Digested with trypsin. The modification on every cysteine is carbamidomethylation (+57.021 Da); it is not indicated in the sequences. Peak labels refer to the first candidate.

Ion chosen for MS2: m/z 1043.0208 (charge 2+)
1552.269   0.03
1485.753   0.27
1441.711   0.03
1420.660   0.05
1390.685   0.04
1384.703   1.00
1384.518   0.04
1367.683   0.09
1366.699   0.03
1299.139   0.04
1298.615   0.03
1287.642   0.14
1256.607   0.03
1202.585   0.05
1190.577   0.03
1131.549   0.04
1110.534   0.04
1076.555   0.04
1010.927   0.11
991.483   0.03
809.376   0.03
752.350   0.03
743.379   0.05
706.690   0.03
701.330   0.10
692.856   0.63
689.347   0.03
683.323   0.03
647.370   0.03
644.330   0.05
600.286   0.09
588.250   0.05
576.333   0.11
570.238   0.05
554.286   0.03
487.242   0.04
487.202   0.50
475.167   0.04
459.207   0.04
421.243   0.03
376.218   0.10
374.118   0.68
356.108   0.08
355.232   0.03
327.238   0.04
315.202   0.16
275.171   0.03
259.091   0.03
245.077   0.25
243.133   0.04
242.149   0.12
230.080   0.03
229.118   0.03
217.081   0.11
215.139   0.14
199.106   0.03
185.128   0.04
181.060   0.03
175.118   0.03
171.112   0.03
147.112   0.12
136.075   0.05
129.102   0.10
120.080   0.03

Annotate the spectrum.
129.102 y1-H2O, 147.112 y1, 171.112 internal TP-CO, 185.128 internal LA, 199.106 internal TP, 215.139 internal IT, 217.081 a2, 243.133 internal EI, 245.077 b2, 259.091 internal EE, 275.171 y2, 356.108 b3-H2O, 374.118 b3, 376.218 y3, 459.207 a4, 487.202 b4, 576.333 y5, 600.286 b5, 644.330 y12++, 647.370 y6, 683.323 b6-H2O, 692.856 y13++, 701.330 b6, 743.379 y14++, 1076.555 y10, 1287.642 y12, 1366.699 y13-H2O, 1367.683 y13-NH3, 1384.703 y13, 1420.660 b13-H2O, 1485.753 y14

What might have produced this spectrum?
DEEIITPPNDNSLASITQK
Estimated probability: 0.99